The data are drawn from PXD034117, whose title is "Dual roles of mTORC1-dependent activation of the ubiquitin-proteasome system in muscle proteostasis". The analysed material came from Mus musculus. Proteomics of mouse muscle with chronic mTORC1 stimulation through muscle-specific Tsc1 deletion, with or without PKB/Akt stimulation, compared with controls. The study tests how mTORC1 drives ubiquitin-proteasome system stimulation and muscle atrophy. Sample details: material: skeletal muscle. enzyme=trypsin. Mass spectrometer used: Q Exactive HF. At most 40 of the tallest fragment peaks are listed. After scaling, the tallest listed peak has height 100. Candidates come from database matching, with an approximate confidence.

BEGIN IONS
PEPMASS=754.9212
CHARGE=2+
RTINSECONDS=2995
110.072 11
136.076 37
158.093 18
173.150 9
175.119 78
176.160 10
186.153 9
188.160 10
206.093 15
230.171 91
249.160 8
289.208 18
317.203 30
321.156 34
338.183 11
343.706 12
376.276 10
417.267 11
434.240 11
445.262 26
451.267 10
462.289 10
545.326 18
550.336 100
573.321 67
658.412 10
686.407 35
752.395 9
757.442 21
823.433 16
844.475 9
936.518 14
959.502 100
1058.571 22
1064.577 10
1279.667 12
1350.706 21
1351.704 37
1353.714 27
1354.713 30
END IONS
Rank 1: [TMT6plex]-SQQLASDVLYR
Estimated confidence: 99%
Modified residues: a TMT 6/10/11-plex tag on the N-terminus; Elemental formula: C63[13C]4H110N17[15N]O21; Calculated mass: 1507.8197 Da; Precursor error: +5.4 ppm; Backbone bonds with an ion: 10 of 10; Organism: Mus musculus; Stretches of unproven order: none
Fragment matches:
550.336 → y4
959.502 → b7
230.171 → cleaved tag
175.119 → y1
573.321 → b3
136.076 → imm Y
686.407 → b4
321.156 → y2-NH3
317.203 → b1
445.262 → b2
1058.571 → b8
757.442 → b5
545.326 → a3
158.093 → y1-NH3
289.208 → a1
823.433 → y7
936.518 → y8
338.183 → y2
434.240 → y3-NH3
417.267 → a2
658.412 → a4
1064.577 → y9
451.267 → y3
844.475 → b6
752.395 → y6